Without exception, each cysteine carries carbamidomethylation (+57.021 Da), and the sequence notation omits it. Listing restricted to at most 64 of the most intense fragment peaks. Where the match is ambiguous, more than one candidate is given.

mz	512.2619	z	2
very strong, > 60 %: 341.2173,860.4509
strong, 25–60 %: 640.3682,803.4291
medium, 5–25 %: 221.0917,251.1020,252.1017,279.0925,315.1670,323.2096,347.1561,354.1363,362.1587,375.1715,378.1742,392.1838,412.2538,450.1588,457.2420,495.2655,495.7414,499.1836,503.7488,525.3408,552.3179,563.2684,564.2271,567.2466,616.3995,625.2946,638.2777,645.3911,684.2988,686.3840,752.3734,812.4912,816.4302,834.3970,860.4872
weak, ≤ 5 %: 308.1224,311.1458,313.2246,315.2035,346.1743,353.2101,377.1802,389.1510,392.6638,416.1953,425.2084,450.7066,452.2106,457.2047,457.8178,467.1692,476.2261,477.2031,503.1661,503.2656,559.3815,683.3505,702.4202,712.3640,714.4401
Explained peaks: y3 +PPK = 341.2173, y4 +A = 412.2538, y5 +L = 525.3408, y6 +D = 640.3682, y7 +Y = 803.4291, y8 +G = 860.4509, b2 +YG = 221.0917, b4 +YD = 499.1836, y3-H2O = 323.2096, precursor-NH3(2+) = 503.7488, internal YDL = 392.1838
Call: YGYDLAPPK
Estimated confidence: 0.99
Modified residues: none
Chemical formula: C49H70N10O14
Calculated monoisotopic mass: 1022.5073 Da
Precursor error: +1.9 ppm
Share of listed intensity explained: 55%

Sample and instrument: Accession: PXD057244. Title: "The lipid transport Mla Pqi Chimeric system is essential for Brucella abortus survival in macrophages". Material from Brucella abortus was analysed. Sample details: material: cell lysate; extract: Strep-tag affinity pull-down of MpcA (MagStrep XT beads). Cleavage enzyme: trypsin. Measurements were performed with timsTOF Pro as the instrument.